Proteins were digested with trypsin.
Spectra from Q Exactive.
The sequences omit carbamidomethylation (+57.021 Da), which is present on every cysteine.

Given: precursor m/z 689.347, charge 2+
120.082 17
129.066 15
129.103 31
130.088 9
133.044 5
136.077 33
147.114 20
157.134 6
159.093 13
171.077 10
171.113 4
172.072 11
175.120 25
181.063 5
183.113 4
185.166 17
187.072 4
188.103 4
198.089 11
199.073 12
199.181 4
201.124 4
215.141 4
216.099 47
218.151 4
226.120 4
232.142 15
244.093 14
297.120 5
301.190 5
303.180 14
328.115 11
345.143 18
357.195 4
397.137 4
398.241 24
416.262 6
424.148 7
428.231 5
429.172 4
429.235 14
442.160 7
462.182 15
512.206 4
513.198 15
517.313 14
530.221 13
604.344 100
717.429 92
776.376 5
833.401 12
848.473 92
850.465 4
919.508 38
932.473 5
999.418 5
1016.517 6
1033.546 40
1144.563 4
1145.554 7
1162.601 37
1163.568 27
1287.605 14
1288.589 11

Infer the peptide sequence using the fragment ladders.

Precursor record: m/z 689.347 | charge 2+ | neutral mass 1376.679 Da.

Stepping through the y ions from the C-terminus, beginning from water plus a proton (19.018):
y1 175.120: +156.102 = R
y2 232.142: +57.022 = G
y3 303.180: +71.038 = A
y4 416.262: +113.082 = L/I
y5 517.313: +101.051 = T
y6 604.344: +87.031 = S
y7 717.429: +113.085 = L/I
y8 848.473: +131.044 = M
y9 919.508: +71.035 = A
y10 1033.546: +114.038 = N
y11 1162.601: +129.055 = E
Delta mass, final y ion to intact peptide (MH+): 215.09 = a mass that would fit N + T, or Q + S

b series | from N-terminus | start H+ (1.007):
b2 216.099: +215.092 = a mass that would fit N + T, or Q + S
b3 345.143: +129.044 = E
b5 530.221: +185.078 = a mass that would fit A + N, or G + Q

Combined: [gap 215.092]ENAMLSTLAGR. These steps give only the mass of each gap. Leu and Ile weigh the same, so both are written L.

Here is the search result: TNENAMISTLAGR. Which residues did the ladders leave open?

- TN: calculated 215.091, observed 215.092
Peptide mass: 1376.672 Da (calculated).

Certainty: 0.99
Peaks accounted for:
internal AG	129.066
y1	175.120
internal IS-H2O	183.113
a2	188.103
b2-H2O	198.089
b2-NH3	199.073
internal IS	201.124
internal TL	215.141
b2	216.099
y2	232.142
internal NE	244.093
y3	303.180
b3-NH3	328.115
b3	345.143
y4	416.262
internal NENA	429.172
b4-NH3	442.160
b5-NH3	513.198
y5	517.313
b5	530.221
y6	604.344
y7	717.429
y8	848.473
y9	919.508
y10-NH3	1016.517
y10	1033.546
y11	1162.601